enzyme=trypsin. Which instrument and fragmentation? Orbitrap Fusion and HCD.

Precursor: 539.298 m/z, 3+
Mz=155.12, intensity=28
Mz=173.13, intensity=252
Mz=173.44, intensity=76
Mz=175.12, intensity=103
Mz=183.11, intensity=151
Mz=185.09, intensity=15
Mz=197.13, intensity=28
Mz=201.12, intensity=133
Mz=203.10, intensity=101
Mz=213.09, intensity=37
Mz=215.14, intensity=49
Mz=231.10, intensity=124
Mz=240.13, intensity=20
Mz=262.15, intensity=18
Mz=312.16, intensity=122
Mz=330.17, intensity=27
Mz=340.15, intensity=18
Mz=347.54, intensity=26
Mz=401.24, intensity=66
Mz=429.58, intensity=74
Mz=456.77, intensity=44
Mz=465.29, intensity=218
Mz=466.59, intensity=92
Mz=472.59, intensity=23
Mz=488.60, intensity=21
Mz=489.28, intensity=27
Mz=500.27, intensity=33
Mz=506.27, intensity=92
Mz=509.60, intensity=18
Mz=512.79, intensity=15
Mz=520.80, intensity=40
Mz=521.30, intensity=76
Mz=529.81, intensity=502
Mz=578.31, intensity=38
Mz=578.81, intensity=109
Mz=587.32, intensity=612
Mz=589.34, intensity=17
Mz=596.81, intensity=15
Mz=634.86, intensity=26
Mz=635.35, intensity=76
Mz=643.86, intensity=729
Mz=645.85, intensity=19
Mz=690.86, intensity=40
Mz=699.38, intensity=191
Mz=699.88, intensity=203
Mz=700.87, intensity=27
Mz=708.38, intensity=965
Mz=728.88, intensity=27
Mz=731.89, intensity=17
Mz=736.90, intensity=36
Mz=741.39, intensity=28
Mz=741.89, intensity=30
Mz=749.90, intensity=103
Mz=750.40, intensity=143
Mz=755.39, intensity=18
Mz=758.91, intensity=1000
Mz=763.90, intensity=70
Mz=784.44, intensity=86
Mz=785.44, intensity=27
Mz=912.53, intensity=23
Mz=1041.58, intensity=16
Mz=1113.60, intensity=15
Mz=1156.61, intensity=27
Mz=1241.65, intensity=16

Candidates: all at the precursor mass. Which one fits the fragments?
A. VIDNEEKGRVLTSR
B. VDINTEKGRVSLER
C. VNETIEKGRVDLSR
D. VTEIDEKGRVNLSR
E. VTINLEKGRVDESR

Answer: D (VTEIDEKGRVNLSR).

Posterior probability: 0.99
Identified fragments: [(173.13, "a(2)"), (175.12, "y(1)"), (183.11, "b(2)-18"), (201.12, "b(2)"), (203.10, "TE-28 internal"), (213.09, "TE-18 internal"), (231.10, "TE internal"), (262.15, "y(2)"), (312.16, "b(3)-18"), (330.17, "b(3)"), (401.24, "y(7)^2+"), (429.58, "y(11)^3+"), (456.77, "y(8)-17^2+"), (465.29, "y(8)^2+"), (472.59, "y(12)^3+"), (489.28, "y(4)"), (506.27, "y(13)^3+"), (520.80, "y(9)-18^2+"), (521.30, "y(9)-17^2+"), (529.81, "y(9)^2+"), (578.31, "y(10)-18^2+"), (578.81, "y(10)-17^2+"), (587.32, "y(10)^2+"), (634.86, "y(11)-18^2+"), (635.35, "y(11)-17^2+"), (643.86, "y(11)^2+"), (699.38, "y(12)-18^2+"), (699.88, "y(12)-17^2+"), (708.38, "y(12)^2+"), (749.90, "y(13)-18^2+"), (750.40, "y(13)-17^2+"), (758.91, "y(13)^2+"), (784.44, "y(7)-17"), (1041.58, "y(9)-17"), (1156.61, "y(10)-17"), (1241.65, "b(11)")]